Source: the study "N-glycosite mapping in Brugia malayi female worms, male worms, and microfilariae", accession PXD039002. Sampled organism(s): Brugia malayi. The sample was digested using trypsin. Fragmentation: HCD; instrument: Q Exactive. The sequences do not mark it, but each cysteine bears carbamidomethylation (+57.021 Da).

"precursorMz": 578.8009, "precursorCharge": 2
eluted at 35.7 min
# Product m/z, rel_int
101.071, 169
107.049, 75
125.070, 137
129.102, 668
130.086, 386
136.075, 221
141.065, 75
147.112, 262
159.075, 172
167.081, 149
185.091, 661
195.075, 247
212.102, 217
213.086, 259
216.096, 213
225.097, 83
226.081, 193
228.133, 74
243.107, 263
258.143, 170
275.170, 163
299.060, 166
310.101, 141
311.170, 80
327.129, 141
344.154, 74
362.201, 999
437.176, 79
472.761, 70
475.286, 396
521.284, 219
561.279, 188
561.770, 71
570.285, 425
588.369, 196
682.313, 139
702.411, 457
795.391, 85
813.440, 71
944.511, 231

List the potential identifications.
DPNQNIISQK, very strong, 99%

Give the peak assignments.
147.112 is y1 +K | 275.170 is y2 +Q | 362.201 is y3 +S | 475.286 is y4 +I | 588.369 is y5 +I | 702.411 is y6 +N | 944.511 is y8 +NQ | 472.761 is y8^2 | 521.284 is y9^2 +P | 213.086 is b2 +DP | 327.129 is b3 +N | 682.313 is b6 +QNI | 795.391 is b7 +I | 129.102 is y1-H2O | 130.086 is y1-NH3 | 258.143 is y2-NH3 | 813.440 is y7-NH3 | 195.075 is b2-H2O | 310.101 is b3-NH3 | 437.176 is b4-H2O | 185.091 is a2 | 570.285 is p-NH3^2 | 212.102 is int PN | 216.096 is int SQ | 228.133 is int NI | 243.107 is int NQ | 101.071 is Q immonium

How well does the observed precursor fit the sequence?
Theory gives m/z 578.8015; the error is then -1.0 ppm.

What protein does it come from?
TEP1-F (Bma-tep-1, A0A4E9FF11), residues 187 to 196 (not unique: other genes encoding it, 1).

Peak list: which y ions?
y1, y2, y3, y4, y5, y6, y8 and y9.

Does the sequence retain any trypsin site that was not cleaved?
None were missed.